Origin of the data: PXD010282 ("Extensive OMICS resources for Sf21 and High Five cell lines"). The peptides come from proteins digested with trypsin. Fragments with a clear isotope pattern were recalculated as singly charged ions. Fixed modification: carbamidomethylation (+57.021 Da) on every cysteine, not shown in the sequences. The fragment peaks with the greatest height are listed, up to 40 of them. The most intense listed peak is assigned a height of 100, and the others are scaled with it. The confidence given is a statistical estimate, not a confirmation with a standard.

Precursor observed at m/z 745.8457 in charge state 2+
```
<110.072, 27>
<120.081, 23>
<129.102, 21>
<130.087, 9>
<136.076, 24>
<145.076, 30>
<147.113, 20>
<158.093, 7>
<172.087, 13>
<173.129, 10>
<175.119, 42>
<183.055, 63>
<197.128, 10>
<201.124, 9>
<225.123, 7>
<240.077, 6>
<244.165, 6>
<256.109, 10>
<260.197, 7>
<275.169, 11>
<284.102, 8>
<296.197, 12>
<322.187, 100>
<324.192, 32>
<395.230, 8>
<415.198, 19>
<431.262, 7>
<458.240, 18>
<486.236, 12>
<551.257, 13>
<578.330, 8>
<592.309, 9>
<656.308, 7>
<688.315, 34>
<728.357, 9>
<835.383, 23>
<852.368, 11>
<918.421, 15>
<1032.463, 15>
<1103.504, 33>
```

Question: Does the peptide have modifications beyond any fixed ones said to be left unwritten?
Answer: Yes: cyclisation to pyroglutamate on the N-terminus and oxidation on M6.

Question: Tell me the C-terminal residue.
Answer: That is arginine (R).

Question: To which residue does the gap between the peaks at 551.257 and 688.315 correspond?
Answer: A gap of 137.058 fits histidine (H), residue mass 137.059.

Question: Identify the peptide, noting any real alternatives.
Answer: [-17.0265]-QLVANM[+15.9949]FHNDFR (prob. 99%)

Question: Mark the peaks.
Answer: 110.072 Imm-H, 120.081 Imm-F, 158.093 y1-NH3, 175.119 y1, 197.128 a2, 225.123 b2, 296.197 a3, 322.187 y2, 324.192 b3, 395.230 b4, 551.257 y4, 592.309 b6-CH4SO, 656.308 b6, 688.315 y5, 835.383 y6, 918.421 y7-CH4SO, 1032.463 y8-CH4SO, 1103.504 y9-CH4SO

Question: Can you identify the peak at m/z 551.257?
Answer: That peak, m/z 551.257, is y4: the last 4 residues (NDFR), charge 1+.

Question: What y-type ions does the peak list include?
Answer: y1, y2, y4, y5 and y6.

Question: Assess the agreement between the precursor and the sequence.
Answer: The calculated m/z comes out at 745.8459, for an error of -0.3 ppm.

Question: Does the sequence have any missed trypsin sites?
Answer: Missed sites: 0.